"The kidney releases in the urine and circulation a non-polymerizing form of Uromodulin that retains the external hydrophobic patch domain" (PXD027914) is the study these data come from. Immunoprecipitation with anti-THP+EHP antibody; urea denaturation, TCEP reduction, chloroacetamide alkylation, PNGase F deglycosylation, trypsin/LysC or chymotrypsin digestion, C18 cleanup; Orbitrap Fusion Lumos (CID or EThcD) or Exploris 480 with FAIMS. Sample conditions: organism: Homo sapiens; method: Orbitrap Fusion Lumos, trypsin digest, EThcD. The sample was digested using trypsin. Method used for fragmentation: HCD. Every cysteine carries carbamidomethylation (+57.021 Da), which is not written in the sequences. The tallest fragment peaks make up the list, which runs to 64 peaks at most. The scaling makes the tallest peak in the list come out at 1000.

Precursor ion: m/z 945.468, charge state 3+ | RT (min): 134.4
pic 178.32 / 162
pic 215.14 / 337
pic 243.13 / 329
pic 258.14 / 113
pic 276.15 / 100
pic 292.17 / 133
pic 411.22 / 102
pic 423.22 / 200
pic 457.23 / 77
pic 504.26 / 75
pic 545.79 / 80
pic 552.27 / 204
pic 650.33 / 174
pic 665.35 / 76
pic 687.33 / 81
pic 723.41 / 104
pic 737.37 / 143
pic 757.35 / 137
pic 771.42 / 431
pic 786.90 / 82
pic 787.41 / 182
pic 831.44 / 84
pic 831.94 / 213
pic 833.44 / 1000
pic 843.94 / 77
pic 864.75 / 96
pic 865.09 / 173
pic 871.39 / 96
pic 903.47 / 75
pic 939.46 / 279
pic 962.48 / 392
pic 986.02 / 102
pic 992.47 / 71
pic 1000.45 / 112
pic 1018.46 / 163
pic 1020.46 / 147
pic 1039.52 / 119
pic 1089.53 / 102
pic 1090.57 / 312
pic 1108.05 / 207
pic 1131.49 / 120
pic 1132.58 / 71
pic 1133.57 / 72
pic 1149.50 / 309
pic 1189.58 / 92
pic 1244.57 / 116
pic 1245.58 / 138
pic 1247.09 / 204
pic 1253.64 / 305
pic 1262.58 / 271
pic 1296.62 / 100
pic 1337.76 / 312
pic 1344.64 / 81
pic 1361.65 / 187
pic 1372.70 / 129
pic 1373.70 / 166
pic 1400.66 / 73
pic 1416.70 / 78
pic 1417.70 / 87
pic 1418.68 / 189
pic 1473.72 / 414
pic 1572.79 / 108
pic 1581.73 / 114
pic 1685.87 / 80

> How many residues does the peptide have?
A total of 23 residues.

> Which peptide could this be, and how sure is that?
ELVDYHNFMLVGYYKEPAIEFEK
Confidence: confident, 99%

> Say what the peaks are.
276.15 [y2], 423.22 [y3], 552.27 [y4], 665.35 [y5], 833.44 [y7], 962.48 [y8], 1090.57 [y9], 545.79 [y9²⁺], 1253.64 [y10], 1416.70 [y11], 1473.72 [y12], 737.37 [y12²⁺], 1572.79 [y13], 786.90 [y13²⁺], 1685.87 [y14], 1039.52 [y17²⁺], 1108.05 [y18²⁺], 1189.58 [y19²⁺], 1247.09 [y20²⁺], 1296.62 [y21²⁺], 864.75 [y21³⁺], 243.13 [b2], 457.23 [b4], 757.35 [b6], 871.39 [b7], 1018.46 [b8], 1149.50 [b9], 1262.58 [b10], 1361.65 [b11], 1418.68 [b12], 1581.73 [b13], 1344.64 [b22²⁺], 258.14 [y2-H2O], 1000.45 [b8-H2O], 1131.49 [b9-H2O], 1244.57 [b10-H2O], 1400.66 [b12-H2O], 992.47 [b16-H2O²⁺], 215.14 [a2], 939.46 [prec-H2O³⁺], 292.17 [int. YK], 411.22 [int. EPAI], 687.33 [int. PAIEFE], 865.09 [y21³⁺ isotope], 1245.58 [b10-H2O isotope], 1417.70 [y11 isotope]